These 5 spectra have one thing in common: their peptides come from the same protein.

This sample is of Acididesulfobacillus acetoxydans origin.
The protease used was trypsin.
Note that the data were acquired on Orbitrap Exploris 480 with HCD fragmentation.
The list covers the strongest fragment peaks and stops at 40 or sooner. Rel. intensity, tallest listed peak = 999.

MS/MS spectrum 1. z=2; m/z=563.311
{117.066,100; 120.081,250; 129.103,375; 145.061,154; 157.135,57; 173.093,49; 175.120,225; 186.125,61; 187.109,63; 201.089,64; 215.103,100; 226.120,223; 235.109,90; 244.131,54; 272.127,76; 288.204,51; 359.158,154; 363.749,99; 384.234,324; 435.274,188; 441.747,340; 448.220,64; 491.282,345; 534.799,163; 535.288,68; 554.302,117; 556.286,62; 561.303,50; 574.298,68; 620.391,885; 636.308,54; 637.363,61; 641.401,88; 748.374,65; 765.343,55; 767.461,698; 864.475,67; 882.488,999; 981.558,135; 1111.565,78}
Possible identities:
1) GSVDFGKFLR (99%)
Peak annotations:
{117.066,100 a2; 120.081,250 F immonium; 129.103,375 ?; 145.061,154 b2; 157.135,57 ?; 173.093,49 ?; 175.120,225 y1; 186.125,61 GK internal; 187.109,63 SV internal; 201.089,64 ?; 215.103,100 VD internal; 226.120,223 b3-H2O; 235.109,90 ?; 244.131,54 b3; 272.127,76 ?; 288.204,51 y2; 359.158,154 b4; 363.749,99 ?; 384.234,324 y6++; 435.274,188 y3; 441.747,340 y7++; 448.220,64 DFGK internal; 491.282,345 y8++; 534.799,163 y9++; 535.288,68 ?; 554.302,117 p-H2O++; 556.286,62 ?; 561.303,50 ?; 574.298,68 ?; 620.391,885 y5; 636.308,54 ?; 637.363,61 ?; 641.401,88 ?; 748.374,65 ?; 765.343,55 ?; 767.461,698 y6; 864.475,67 y7-H2O; 882.488,999 y7; 981.558,135 y8; 1111.565,78 ?}

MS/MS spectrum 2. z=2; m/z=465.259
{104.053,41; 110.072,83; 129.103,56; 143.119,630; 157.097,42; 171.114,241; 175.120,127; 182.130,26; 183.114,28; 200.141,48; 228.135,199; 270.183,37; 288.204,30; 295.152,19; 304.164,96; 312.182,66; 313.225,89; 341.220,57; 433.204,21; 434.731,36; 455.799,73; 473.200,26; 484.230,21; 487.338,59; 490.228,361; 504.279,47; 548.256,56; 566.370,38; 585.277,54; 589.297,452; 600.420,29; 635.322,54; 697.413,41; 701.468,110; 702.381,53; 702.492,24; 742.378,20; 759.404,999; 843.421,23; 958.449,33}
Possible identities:
1) AVGLVGEER (99%)
Peak annotations:
{104.053,41 ?; 110.072,83 ?; 129.103,56 VG-CO internal; 143.119,630 a2; 157.097,42 VG internal; 171.114,241 b2; 175.120,127 y1; 182.130,26 ?; 183.114,28 ?; 200.141,48 a3; 228.135,199 b3; 270.183,37 VGL internal; 288.204,30 ?; 295.152,19 y5++; 304.164,96 y2; 312.182,66 ?; 313.225,89 a4; 341.220,57 b4; 433.204,21 y3; 434.731,36 ?; 455.799,73 ?; 473.200,26 y4-NH3; 484.230,21 ?; 487.338,59 ?; 490.228,361 y4; 504.279,47 ?; 548.256,56 ?; 566.370,38 ?; 585.277,54 ?; 589.297,452 y5; 600.420,29 ?; 635.322,54 ?; 697.413,41 ?; 701.468,110 ?; 702.381,53 y6; 702.492,24 ?; 742.378,20 y7-NH3; 759.404,999 y7; 843.421,23 ?; 958.449,33 ?}
Likely co-fragmented peptide: SPLHDAHMSELR (3+), giving y2 288.204, y4 504.279, y5 635.322, y7 843.421, y8 958.449

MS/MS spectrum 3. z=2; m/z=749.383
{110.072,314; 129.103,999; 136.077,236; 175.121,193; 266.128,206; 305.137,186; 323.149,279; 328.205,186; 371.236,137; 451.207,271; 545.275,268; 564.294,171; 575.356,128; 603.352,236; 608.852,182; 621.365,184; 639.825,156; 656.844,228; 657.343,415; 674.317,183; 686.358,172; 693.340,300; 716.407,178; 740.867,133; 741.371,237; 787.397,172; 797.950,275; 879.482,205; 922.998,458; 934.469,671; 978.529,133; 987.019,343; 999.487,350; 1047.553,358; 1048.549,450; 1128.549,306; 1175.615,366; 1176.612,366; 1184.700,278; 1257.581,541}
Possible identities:
1) NAHQIFLEPEGSR (99%)
Peak annotations:
{110.072,314 H immonium; 129.103,999 ?; 136.077,236 ?; 175.121,193 y1; 266.128,206 ?; 305.137,186 b3-H2O; 323.149,279 b3; 328.205,186 ?; 371.236,137 ?; 451.207,271 b4; 545.275,268 y5; 564.294,171 b5; 575.356,128 ?; 603.352,236 ?; 608.852,182 ?; 621.365,184 ?; 639.825,156 ?; 656.844,228 y11++; 657.343,415 ?; 674.317,183 y6; 686.358,172 ?; 693.340,300 ?; 716.407,178 ?; 740.867,133 p-NH3++; 741.371,237 p-NH3++ 13C; 787.397,172 y7; 797.950,275 ?; 879.482,205 ?; 922.998,458 ?; 934.469,671 y8; 978.529,133 ?; 987.019,343 ?; 999.487,350 ?; 1047.553,358 y9; 1048.549,450 y9 13C; 1128.549,306 ?; 1175.615,366 y10; 1176.612,366 y10 13C; 1184.700,278 ?; 1257.581,541 ?}

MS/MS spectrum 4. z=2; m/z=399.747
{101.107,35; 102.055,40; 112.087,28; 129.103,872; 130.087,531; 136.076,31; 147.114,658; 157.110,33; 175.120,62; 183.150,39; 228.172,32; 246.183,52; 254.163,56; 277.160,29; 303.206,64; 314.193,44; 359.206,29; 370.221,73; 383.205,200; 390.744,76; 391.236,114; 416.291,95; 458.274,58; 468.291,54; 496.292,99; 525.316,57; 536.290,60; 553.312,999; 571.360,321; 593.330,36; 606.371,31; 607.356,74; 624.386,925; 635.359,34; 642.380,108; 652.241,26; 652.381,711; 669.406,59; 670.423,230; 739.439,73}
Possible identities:
1) RPEIGVK (99%)
Peak annotations:
{101.107,35 K immonium; 102.055,40 E immonium; 112.087,28 R-NH3 immonium; 129.103,872 y1-H2O; 130.087,531 y1-NH3; 136.076,31 ?; 147.114,658 y1; 157.110,33 ?; 175.120,62 ?; 183.150,39 ?; 228.172,32 y2-H2O; 246.183,52 y2; 254.163,56 b2; 277.160,29 b5++; 303.206,64 y3; 314.193,44 ?; 359.206,29 ?; 370.221,73 ?; 383.205,200 b3; 390.744,76 p-H2O++; 391.236,114 p-NH3++; 416.291,95 y4; 458.274,58 ?; 468.291,54 ?; 496.292,99 b4; 525.316,57 a5; 536.290,60 b5-NH3; 553.312,999 b5; 571.360,321 ?; 593.330,36 ?; 606.371,31 ?; 607.356,74 ?; 624.386,925 a6; 635.359,34 b6-NH3; 642.380,108 y6; 652.241,26 ?; 652.381,711 b6; 669.406,59 ?; 670.423,230 ?; 739.439,73 ?}

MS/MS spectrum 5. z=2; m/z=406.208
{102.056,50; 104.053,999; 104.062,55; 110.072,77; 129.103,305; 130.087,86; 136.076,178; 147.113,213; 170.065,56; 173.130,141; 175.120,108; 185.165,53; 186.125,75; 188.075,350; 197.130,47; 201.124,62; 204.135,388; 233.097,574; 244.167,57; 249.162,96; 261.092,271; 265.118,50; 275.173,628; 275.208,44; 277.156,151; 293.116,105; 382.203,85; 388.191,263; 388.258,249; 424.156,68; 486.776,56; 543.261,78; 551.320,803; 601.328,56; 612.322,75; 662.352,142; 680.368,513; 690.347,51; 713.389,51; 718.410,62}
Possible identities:
1) MEYLAGK (99%)
Peak annotations:
{102.056,50 E immonium; 104.053,999 M immonium; 104.062,55 ?; 110.072,77 ?; 129.103,305 y1-H2O; 130.087,86 y1-NH3; 136.076,178 Y immonium; 147.113,213 y1; 170.065,56 ?; 173.130,141 ?; 175.120,108 ?; 185.165,53 ?; 186.125,75 y2-H2O; 188.075,350 ?; 197.130,47 ?; 201.124,62 ?; 204.135,388 y2; 233.097,574 a2; 244.167,57 ?; 249.162,96 YL-CO internal; 261.092,271 b2; 265.118,50 EY-CO internal; 275.173,628 y3; 275.208,44 ?; 277.156,151 YL internal; 293.116,105 EY internal; 382.203,85 ?; 388.191,263 ?; 388.258,249 y4; 424.156,68 b3; 486.776,56 ?; 543.261,78 ?; 551.320,803 y5; 601.328,56 ?; 612.322,75 ?; 662.352,142 y6-H2O; 680.368,513 y6; 690.347,51 ?; 713.389,51 ?; 718.410,62 ?}

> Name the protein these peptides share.
tRNA uridine 5-carboxymethylaminomethyl modification enzyme MnmG (mnmG, A0A8S0XAH6).

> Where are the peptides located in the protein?
MEYLAGK (1-7), GSVDFGKFLR (209-218), NAHQIFLEPEGSR (297-309), AVGLVGEER (460-468), RPEIGVK (522-528).

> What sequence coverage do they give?
46 of 637 residues; coverage 7%.